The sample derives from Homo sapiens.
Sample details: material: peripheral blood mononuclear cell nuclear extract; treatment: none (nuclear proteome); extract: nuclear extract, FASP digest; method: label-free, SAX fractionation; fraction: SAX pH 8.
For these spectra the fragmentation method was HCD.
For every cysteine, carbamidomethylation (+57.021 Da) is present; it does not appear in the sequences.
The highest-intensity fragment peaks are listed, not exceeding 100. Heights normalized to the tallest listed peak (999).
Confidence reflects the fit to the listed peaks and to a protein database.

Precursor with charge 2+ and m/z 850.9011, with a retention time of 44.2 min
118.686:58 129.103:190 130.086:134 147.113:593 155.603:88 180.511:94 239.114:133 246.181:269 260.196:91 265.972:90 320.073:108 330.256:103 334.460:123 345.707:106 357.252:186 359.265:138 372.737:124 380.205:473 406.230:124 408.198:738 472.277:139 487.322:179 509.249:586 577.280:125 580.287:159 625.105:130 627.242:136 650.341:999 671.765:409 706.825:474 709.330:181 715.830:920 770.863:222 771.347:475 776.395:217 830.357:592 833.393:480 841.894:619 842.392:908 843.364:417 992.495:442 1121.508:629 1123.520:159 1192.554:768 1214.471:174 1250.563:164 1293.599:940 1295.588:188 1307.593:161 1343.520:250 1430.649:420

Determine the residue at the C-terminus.
Lysine [K].

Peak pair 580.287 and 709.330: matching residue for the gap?
The step is 129.043; glutamate (E) has residue mass 129.043 and matches it.

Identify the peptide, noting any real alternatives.
1. AAQHTAESECEQLVK (confidence 99%)

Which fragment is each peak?
129.103 is y1-H2O+, 130.086 is y1-NH3+, 147.113 is y1+, 239.114 is internal-HT, 246.181 is y2+, 359.265 is y3+, 380.205 is a4+, 408.198 is b4+, 487.322 is y4+, 509.249 is b5+, 580.287 is b6+, 671.765 is b12++, 706.825 is y12-H2O++, 709.330 is b7+, 715.830 is y12++, 770.863 is y13-H2O++, 771.347 is y13-NH3++, 776.395 is y6+, 841.894 is precursor-H2O++, 842.392 is precursor-NH3++, 1121.508 is y9+, 1192.554 is y10+, 1214.471 is b11+, 1293.599 is y11+, 1430.649 is y12+